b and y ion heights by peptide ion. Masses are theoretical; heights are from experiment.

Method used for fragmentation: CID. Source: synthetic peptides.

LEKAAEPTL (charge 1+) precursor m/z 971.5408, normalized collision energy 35
330.202	3	y3
371.229	2	b3
442.266	7	b4
459.245	2	y4
513.303	7	b5
601.319	2	y6
642.346	100	b6
729.414	15	y7
739.398	3	b7
840.446	10	b8
858.457	2	y8

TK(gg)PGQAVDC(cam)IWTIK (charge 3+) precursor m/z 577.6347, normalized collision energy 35
172.600	1	b2++
260.197	8	y2
313.666	6	b5++
330.708	2	y5++
344.193	58	b2
349.185	39	b6++
361.245	59	y3
398.719	58	b7++
410.723	10	y6++
441.246	1	b3
456.233	46	b8++
468.236	45	y7++
498.267	3	b4
517.771	39	y8++
536.248	15	b9++
547.324	62	y4
553.289	20	y9++
592.790	25	b10++
617.318	4	y10++
626.326	16	b5
645.829	3	y11++
660.408	24	y5
685.830	49	b11++
694.356	94	y12++
697.363	69	b6
736.354	25	b12++
792.896	28	b13++
796.431	23	b7
815.424	1	y13++
820.439	26	y6
911.458	4	b8
935.466	100	y7
1034.534	10	y8
1105.571	3	y9

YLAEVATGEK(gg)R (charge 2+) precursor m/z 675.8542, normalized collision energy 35
277.155	14	b2
348.192	9	b3
388.206	1	y6++
417.257	20	y2
437.741	3	y7++
477.234	15	b4
502.262	2	y8++
537.781	28	y9++
546.299	14	y3
576.303	16	b5
594.323	4	y10++
603.321	54	y4
647.340	16	b6
704.369	59	y5
748.388	7	b7
775.406	100	y6
805.409	3	b8
874.474	41	y7
934.452	5	b9
1003.517	16	y8
1074.554	21	y9
1176.589	5	b10

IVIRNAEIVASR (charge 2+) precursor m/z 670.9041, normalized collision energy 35
213.160	9	b2
262.151	6	y2
326.244	3	b3
333.188	12	y3
334.216	1	b6++
398.737	4	b7++
430.235	2	y8++
432.257	20	y4
455.279	8	b8++
482.345	25	b4
504.814	7	b9++
508.286	15	y9++
540.332	8	b10++
545.341	92	y5
564.828	16	y10++
596.388	15	b5
614.362	15	y11++
674.383	4	y6
745.420	35	y7
796.468	100	b7
859.463	92	y8
909.552	54	b8
1008.620	59	b9
1015.564	1	y9
1079.657	33	b10
1166.689	42	b11

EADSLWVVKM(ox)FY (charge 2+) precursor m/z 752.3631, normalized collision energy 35
316.114	3	b3
329.150	13	y2
403.146	2	b4
476.185	15	y3
494.752	3	y7++
514.774	3	b9++
516.230	12	b5
588.292	100	b10++
604.280	89	y4
661.826	37	b11++
702.309	15	b6
703.348	52	y5
801.378	23	b7
802.417	50	y6
900.446	39	b8
988.496	48	y7
1028.541	22	b9
1101.580	4	y8
1175.577	36	b10
1188.612	3	y9
1303.639	2	y10
1322.645	7	b11

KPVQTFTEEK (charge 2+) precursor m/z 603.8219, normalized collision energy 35
226.155	13	b2
276.155	37	y2
277.668	5	b5++
325.223	12	b3
327.161	2	y5++
377.685	3	y6++
405.198	3	y3
441.714	3	y7++
453.282	9	b4
466.248	5	b8++
491.248	7	y8++
506.246	33	y4
530.769	19	b9++
539.774	81	y9++
554.330	11	b5
653.314	13	y5
701.398	9	b6
754.362	31	y6
802.446	10	b7
882.420	48	y7
931.488	96	b8
981.489	50	y8
1060.531	43	b9
1078.542	100	y9

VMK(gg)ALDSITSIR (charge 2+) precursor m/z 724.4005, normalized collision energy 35
231.116	1	b2
288.203	5	y2
375.235	20	y3
430.221	2	b7++
473.254	52	b3
476.283	36	y4
488.277	1	y9++
537.287	1	b9++
544.291	22	b4
580.803	4	b10++
589.367	16	y5
609.346	100	y10++
637.345	3	b11++
657.375	33	b5
674.866	33	y11++
676.399	40	y6
772.402	18	b6
791.426	59	y7
859.434	8	b7
904.510	61	y8
972.518	17	b8
975.547	91	y9
1073.566	16	b9
1160.598	4	b10
1217.685	12	y10
1273.682	14	b11

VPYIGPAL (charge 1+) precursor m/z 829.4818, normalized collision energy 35
300.192	41	y3
357.213	31	y4
360.192	30	b3
470.297	72	y5
473.276	83	b4
530.297	92	b5
627.350	13	b6
633.361	37	y6
698.387	100	b7
730.413	60	y7

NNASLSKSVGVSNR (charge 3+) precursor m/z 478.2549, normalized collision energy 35
175.119	1	y1
229.093	2	b2
238.135	2	y4++
266.646	4	y5++
289.162	4	y2
316.180	6	y6++
358.190	2	b7++
359.696	4	y7++
376.194	28	y3
387.162	1	b4
401.706	3	b8++
423.743	1	y8++
451.241	35	b9++
467.259	12	y9++
523.801	18	y10++
529.285	10	b11++
532.284	100	y5
567.317	3	y11++
572.801	2	b12++
587.278	7	b6
602.836	11	y12++
629.823	2	b13++
631.352	7	y6
659.857	9	y13++
715.373	3	b7
718.384	3	y7
802.405	3	b8
901.474	2	b9

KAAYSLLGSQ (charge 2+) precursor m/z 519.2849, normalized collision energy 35
147.076	3	y1
200.139	1	b2
234.108	11	y2
271.176	5	b3
291.130	36	y3
402.734	1	b8++
404.214	28	y4
434.240	35	b4
446.250	4	b9++
604.330	33	y6
634.356	35	b6
747.440	100	b7
767.393	12	y7
804.461	26	b8
838.430	4	y8
891.493	59	b9